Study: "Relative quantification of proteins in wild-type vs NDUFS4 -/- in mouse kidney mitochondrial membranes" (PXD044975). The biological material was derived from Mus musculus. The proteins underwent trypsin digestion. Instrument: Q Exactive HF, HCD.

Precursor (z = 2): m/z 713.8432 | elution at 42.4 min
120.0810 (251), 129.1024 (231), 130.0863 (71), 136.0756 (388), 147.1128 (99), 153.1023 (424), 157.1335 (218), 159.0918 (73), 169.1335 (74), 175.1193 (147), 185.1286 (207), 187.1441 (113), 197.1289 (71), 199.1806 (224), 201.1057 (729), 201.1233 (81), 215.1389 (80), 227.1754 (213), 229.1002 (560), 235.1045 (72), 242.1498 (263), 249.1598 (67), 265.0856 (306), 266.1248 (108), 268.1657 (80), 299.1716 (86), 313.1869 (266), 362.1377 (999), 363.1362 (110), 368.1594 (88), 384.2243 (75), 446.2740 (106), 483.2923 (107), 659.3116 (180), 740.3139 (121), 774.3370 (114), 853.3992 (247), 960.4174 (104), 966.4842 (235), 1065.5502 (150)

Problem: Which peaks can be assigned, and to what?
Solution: 265.0856 y2, 362.1377 y3, 266.1248 b2, 740.3139 b6, 853.3992 b7, 966.4842 b8, 1065.5502 b9

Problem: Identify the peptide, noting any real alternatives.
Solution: HQQQSMLLVPMD
Probability: 0.99